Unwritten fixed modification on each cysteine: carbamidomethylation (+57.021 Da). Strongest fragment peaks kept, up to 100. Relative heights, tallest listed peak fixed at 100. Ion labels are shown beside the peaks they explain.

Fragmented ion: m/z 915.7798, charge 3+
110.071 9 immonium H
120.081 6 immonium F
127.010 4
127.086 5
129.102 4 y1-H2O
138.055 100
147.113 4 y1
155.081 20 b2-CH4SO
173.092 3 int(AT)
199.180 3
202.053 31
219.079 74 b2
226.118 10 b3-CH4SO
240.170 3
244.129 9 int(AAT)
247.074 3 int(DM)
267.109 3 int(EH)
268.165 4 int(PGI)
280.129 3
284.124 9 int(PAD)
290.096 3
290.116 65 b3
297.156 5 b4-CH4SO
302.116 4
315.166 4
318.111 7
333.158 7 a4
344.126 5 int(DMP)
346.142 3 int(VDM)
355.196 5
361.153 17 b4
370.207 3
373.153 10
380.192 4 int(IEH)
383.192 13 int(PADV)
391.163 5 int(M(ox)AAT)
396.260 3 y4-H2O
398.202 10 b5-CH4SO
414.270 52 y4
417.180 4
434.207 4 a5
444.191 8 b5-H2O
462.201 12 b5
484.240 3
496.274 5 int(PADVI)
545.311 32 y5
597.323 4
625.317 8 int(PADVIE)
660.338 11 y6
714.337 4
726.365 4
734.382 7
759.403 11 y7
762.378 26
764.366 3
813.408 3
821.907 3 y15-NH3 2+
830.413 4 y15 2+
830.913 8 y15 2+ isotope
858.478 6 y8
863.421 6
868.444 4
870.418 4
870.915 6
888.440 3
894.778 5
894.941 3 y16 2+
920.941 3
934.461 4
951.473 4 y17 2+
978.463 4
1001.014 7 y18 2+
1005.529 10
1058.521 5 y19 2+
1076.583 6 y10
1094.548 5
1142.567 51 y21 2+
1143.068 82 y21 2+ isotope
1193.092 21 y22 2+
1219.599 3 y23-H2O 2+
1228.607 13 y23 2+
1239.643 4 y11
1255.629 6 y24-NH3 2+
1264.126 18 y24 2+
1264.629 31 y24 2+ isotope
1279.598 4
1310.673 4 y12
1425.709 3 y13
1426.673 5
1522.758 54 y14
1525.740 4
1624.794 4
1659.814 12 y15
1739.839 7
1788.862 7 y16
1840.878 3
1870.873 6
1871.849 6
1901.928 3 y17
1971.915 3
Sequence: AM(ox)AATPADVIEHPDAYAFVVDMPGIK 99%
Modified residues: oxidation on M2
Calculated mass: 2744.3190 Da
Mass error: -0.5 ppm
Matched intensity: 70%
Order not fixed by the main ion series: A1-M2, P6-A7, A17-F18, P23-I25

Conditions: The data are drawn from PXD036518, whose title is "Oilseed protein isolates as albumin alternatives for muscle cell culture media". Sample conditions: organism: Brassica napus; material: rapeseed protein isolate; extract: alkaline extraction, acid precipitation, soluble at pH 7.2, ultrafiltration 3 kDa. The enzyme used for digestion was trypsin. The fragmentation method was HCD, and the measurements were made on Orbitrap Exploris 480.